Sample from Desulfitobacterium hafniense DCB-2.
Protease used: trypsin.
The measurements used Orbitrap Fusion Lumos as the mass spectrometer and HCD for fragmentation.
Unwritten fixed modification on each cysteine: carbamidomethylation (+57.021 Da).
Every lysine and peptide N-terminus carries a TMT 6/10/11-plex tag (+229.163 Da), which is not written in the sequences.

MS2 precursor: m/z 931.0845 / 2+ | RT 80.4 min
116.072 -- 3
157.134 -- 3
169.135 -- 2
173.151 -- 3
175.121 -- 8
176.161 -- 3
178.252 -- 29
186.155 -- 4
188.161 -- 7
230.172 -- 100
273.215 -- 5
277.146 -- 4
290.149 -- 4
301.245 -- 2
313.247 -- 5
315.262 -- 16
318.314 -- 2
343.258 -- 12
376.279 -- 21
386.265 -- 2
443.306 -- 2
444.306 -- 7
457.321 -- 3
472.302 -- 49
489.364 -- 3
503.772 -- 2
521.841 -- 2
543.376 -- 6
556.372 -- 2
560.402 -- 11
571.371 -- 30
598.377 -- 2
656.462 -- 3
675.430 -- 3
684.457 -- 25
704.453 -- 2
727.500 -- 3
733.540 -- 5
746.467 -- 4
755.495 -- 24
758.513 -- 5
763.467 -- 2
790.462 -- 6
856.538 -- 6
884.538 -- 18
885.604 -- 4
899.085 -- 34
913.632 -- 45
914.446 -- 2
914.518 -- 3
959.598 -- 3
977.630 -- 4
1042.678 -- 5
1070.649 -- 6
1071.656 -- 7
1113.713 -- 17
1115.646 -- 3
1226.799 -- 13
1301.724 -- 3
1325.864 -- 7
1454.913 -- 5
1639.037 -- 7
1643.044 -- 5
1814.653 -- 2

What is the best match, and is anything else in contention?
IEVLAEPM[+15.9949]KK, high, 99%

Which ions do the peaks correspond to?
376.279 y1 | 733.540 y2 | 977.630 y4 | 343.258 b1 | 472.302 b2 | 571.371 b3 | 684.457 b4 | 755.495 b5 | 884.538 b6 | 913.632 y4-CH4SO | 1042.678 y5-CH4SO | 1113.713 y6-CH4SO | 1226.799 y7-CH4SO | 1325.864 y8-CH4SO | 1454.913 y9-CH4SO | 315.262 a1 | 444.306 a2 | 543.376 a3 | 656.462 a4 | 727.500 a5 | 856.538 a6 | 899.085 p-CH4SO(2+) | 230.172 whole tag

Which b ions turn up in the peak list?
b1, b2, b3, b4, b5 and b6.

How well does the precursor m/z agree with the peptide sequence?
By calculation the m/z is 931.0754, which means an error of +9.7 ppm.

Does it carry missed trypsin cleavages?
1 (after K9).

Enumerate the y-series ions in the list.
y1, y2 and y4.